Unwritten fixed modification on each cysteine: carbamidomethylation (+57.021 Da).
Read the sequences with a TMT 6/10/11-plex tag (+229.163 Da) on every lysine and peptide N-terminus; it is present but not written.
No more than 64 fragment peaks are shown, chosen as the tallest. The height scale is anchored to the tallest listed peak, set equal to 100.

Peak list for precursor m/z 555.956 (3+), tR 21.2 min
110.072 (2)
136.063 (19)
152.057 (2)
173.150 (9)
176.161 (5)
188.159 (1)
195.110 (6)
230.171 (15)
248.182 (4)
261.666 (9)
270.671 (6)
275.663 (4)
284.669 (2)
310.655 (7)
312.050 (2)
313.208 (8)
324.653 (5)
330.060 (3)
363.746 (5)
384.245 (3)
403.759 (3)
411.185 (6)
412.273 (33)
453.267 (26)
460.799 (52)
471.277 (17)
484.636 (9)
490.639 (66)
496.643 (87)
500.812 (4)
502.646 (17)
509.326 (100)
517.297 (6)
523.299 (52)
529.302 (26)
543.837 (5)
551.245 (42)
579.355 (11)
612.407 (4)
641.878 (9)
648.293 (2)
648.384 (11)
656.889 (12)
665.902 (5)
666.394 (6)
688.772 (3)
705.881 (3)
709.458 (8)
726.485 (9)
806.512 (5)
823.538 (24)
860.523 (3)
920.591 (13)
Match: T[Phospho]AS[Phospho]PPPPPKR
Reliability: secure
Modifications: phosphorylation on T1 and phosphorylation on S3
Formula: C63[13C]8H120N16[15N]2O23P2
Theoretical neutral mass: 1664.8458 Da
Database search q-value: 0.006
Protein: Serine/arginine repetitive matrix protein 1 (SRRM1, Q8IYB3)
Location: 614-623
Taxon: Homo sapiens
Stretches of unproven order: A2-S3, P7-R10
What each peak is:
726.485  y4+
363.746  y4++
823.538  y5+
412.273  y5++
920.591  y6+
460.799  y6++
509.326  y7++
411.185  b1+
612.407  y3-NH3+
709.458  y4-NH3+
806.512  y5-NH3+
403.759  y5-NH3++
500.812  y7-NH3++
543.837  y8-H3PO4++
579.355  y9-H3PO4++
384.245  b2-H3PO4+
551.245  b3-H3PO4+
648.293  b4-H3PO4+
523.299  p-H3PO4+++
230.171  whole tag

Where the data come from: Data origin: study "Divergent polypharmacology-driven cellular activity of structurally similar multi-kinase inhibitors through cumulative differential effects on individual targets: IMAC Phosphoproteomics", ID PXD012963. The sample comes from Homo sapiens. Conditions of this sample: strain: NCI-H1155; material: cells; health: lung cancer cell line; dose: 1 µM; time: 3 h; extract: IMAC phosphopeptide enrichment; tmt channels: DMSO vehicle, foretinib, cabozantinib (duplicates each). The sample was digested using trypsin. MS instrument: Q Exactive.